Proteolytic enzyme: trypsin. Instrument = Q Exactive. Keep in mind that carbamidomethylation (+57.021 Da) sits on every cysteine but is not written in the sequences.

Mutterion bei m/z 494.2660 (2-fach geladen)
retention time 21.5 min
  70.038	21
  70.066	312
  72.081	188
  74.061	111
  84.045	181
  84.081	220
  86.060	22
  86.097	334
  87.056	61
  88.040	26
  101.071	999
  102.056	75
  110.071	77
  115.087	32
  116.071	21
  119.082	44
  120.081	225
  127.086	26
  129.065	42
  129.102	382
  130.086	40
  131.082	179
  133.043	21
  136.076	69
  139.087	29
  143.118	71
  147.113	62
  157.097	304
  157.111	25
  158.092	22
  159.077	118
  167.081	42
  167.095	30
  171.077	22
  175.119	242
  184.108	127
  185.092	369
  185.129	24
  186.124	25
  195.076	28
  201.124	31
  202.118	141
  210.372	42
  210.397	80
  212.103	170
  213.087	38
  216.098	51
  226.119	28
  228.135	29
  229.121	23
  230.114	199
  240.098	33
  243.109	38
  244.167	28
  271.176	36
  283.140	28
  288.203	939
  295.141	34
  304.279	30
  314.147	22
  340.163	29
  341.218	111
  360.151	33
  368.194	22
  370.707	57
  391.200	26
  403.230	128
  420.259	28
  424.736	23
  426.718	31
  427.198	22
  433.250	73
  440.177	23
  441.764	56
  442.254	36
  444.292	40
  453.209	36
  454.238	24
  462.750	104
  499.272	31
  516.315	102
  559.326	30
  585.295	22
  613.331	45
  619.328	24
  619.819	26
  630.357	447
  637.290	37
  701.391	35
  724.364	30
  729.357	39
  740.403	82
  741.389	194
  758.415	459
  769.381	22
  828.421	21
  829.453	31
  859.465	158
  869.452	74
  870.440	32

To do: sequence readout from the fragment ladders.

Neutral mass 986.517 Da (precursor m/z 494.2660, 2+).

Beginning at water plus a proton (19.018), read the y ions from the C-terminus:
y1 175.119: +156.101 = R
y2 288.203: +113.084 = L/I
y? 444.292: +156.089 = tentatively R, or G + V, order unknown
y? 559.326: +115.034 = D
y? 630.357: +71.031 = A
y? 701.391: +71.034 = A
y? 829.453: +128.062 = tentatively Q, or A + G, order unknown
Mass difference, last y ion to MH+: 158.07 = tentatively A + S, or G + T, order unknown

b ions: N-terminus first, starting mass one proton (1.007):
b2 159.077: +158.070 = tentatively A + S, or G + T, order unknown
b3 216.098: +57.021 = G

From b 216.098, y 701.391 and the neutral mass: 71.04 = A

Putting the steps together: {158.070}GAAAD{156.089}LR. This is not a full sequence. L stands for leucine or isoleucine, which have the same mass.

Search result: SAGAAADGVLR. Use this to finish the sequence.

- SA: calculated 158.069, observed 158.070
- GV: calculated 156.090, observed 156.089
Its calculated mass is 986.515 Da, and the precursor gives 986.517.

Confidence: very likely, 95%
Ions assigned: 288.20: y2, 630.36: y6, 86.10: immonium L/I, 175.12: y1, 72.08: immonium V, 131.08: a2, 159.08: b2, 216.10: b3, 613.33: y6-NH3, 444.29: y4, 271.18: y2-NH3, 701.39: y7, 829.45: y9, 559.33: y5, 340.16: b5-H2O, 88.04: immonium D, 158.09: y1-NH3